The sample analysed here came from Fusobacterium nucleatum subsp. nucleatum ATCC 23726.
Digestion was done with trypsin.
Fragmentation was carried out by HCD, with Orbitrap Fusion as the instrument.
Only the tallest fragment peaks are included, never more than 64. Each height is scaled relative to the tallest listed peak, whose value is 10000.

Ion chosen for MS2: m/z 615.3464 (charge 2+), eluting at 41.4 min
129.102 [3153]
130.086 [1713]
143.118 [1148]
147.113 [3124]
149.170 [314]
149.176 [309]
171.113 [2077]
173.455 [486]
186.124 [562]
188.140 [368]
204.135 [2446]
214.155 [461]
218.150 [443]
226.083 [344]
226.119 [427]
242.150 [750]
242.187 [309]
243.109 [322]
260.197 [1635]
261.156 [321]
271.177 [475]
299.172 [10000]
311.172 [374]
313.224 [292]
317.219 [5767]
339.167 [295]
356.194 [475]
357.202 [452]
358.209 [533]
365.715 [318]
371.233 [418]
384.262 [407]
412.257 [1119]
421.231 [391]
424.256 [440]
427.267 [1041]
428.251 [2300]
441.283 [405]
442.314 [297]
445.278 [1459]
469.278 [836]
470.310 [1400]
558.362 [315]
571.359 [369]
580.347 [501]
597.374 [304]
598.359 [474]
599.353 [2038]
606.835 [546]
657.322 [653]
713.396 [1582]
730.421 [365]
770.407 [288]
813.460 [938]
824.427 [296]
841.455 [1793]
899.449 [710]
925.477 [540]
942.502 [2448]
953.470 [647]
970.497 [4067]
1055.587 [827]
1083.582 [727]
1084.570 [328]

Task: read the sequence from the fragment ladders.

The 2+ precursor at m/z 615.3464 corresponds to a neutral mass of 1228.678 Da.

b fragments, read from the N-terminus, starting with one proton (1.007):
b? 470.310: +469.303 = a gap, left open
b? 599.353: +129.043 = E
b? 713.396: +114.043 = N
b? 841.455: +128.059 = Q
b? 970.497: +129.042 = E
b? 1083.582: +113.085 = L/I
MH+ minus water minus the last b ion: 128.09 = K

Result: [469.303 Da]ENQELK, incomplete where a mass is shown. I and L are not distinguished.

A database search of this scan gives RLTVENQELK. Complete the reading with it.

Gap 469.303 -> RLTV (469.301)
The whole peptide comes to 1228.678 Da, against 1228.678 measured.

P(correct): 99%
Fragment assignments:
mz,ion
129.102,y1-H2O+
130.086,y1-NH3+
147.113,y1+
242.187,y2-H2O+
260.197,y2+
357.202,b6++
421.231,b7++
442.314,a4+
470.310,b4+
571.359,a5+
599.353,b5+
606.835,prec-NH3++
713.396,b6+
813.460,a7+
824.427,b7-NH3+
841.455,b7+
942.502,a8+
953.470,b8-NH3+
970.497,b8+
1055.587,a9+
1083.582,b9+